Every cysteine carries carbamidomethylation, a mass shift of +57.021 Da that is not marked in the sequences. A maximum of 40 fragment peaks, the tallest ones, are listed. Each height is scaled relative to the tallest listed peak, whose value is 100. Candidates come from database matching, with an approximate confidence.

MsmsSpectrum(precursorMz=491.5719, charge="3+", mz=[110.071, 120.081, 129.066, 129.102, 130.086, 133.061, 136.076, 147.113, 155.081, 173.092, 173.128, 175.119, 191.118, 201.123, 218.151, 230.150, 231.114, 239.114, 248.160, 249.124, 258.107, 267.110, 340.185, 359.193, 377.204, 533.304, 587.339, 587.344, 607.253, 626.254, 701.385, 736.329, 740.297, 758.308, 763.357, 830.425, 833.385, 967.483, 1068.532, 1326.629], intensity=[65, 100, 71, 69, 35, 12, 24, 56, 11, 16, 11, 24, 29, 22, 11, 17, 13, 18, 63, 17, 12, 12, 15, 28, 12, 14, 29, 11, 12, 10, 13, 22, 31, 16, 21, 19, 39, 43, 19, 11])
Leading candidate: GAEFTHENPLETK [99%]
Modified residues: none
Chemical formula: C64H97N17O23
Monoisotopic mass: 1471.6943 Da
Mass error: -0.3 ppm
Share of listed intensity explained: 69%
Cleavages seen: 10 of 12
Peak assignments:
110.071 → immonium H
120.081 → immonium F
129.066 → b2
129.102 → y1-H2O
130.086 → y1-NH3
147.113 → y1
230.150 → y2-H2O
231.114 → internal-FT-H2O
239.114 → internal-TH
248.160 → y2
249.124 → internal-FT
258.107 → b3
267.110 → internal-HE
340.185 → internal-PLE
359.193 → y3-H2O
377.204 → y3
587.339 → y5
701.385 → y6
830.425 → y7
967.483 → y8
1068.532 → y9
1326.629 → y11-H2O

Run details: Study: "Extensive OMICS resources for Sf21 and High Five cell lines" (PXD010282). Species listed for the study: Spodoptera frugiperda and Trichoplusia ni. Conditions of this sample: strain: Sf21; material: cells; extract: tryptic peptides, high pH reversed-phase prefractionated; method: MaxQuant Andromeda peak list, HCD FTMS. The protease here was trypsin. Peaks come from MaxQuant's processed lists, in which most multiply charged fragments are given as 1+.